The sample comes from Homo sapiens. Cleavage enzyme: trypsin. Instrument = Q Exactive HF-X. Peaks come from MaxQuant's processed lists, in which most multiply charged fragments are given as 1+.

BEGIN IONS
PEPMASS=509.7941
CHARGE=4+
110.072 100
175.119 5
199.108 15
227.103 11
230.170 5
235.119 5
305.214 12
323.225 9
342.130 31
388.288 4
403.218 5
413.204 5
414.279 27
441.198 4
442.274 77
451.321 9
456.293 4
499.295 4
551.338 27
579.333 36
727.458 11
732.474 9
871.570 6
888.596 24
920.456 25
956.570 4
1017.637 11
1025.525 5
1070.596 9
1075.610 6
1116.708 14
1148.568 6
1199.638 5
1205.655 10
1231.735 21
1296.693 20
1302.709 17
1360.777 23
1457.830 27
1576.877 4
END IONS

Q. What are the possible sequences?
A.
1. [+304.2071]-HHPEDVEPALRK[+304.2071] (99%)

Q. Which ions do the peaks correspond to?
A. y1+ (451.32), y5+ (888.60), y6+ (1017.64), y7+ (1116.71), y8+ (1231.74), y9+ (1360.78), y10+ (1457.83), b1+ (442.27), b2+ (579.33), b4++ (403.22), b5+ (920.46), b7+ (1148.57), y5-NH3+ (871.57), y11-H2O+ (1576.88), a1+ (414.28), a2+ (551.34), PE-CO internal (199.11), PE internal (227.10), HP internal (235.12), PED internal (342.13), PEDV internal (441.20), imm. H (110.07), whole tag (305.21)

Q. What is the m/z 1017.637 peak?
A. Assignment for m/z 1017.637: y6+, i.e. the last 6 residues (EPALRK), charge 1+.

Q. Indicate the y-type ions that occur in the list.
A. y1, y5, y6, y7, y8, y9 and y10.